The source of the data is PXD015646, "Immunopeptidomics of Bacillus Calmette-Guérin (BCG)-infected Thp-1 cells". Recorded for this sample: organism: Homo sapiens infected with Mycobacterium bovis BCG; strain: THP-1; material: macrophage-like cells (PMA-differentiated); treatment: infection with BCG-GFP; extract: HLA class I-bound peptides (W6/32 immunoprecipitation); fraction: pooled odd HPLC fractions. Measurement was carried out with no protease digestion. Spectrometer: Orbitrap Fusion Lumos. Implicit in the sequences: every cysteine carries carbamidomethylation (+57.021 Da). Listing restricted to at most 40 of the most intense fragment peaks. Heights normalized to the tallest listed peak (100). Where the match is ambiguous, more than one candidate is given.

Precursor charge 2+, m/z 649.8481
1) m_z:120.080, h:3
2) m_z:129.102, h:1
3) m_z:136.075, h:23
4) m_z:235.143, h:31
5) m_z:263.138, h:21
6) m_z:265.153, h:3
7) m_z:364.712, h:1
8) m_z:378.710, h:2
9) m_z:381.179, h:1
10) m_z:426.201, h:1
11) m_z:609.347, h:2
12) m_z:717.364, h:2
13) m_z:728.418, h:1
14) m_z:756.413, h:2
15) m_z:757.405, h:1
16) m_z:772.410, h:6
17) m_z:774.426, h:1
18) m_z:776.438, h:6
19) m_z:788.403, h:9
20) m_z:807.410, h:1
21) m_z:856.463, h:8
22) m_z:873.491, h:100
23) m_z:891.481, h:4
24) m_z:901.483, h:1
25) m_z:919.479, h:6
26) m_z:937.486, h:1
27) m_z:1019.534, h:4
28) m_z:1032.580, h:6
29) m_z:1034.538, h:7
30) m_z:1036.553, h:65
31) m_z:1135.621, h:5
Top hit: YVYPQRLNFV
Conf.: 99%
Mods: none; Elemental formula: C63H91N15O15; Backbone bonds with an ion: 6 of 9; Source protein: Dedicator of cytokinesis protein 8 (DOCK8, Q8NF50); Neutral mass: 1297.682 Da
Peak annotations:
F immonium 120.080
Y immonium 136.075
a2 235.143
b2 263.138
y2 265.153
b3 426.201
internal PQRLN 609.347
internal PQRLNF 756.413
y6 776.438
b6 807.410
y7-NH3 856.463
y7 873.491
y8-NH3 1019.534
b8 1034.538
y8 1036.553
y9 1135.621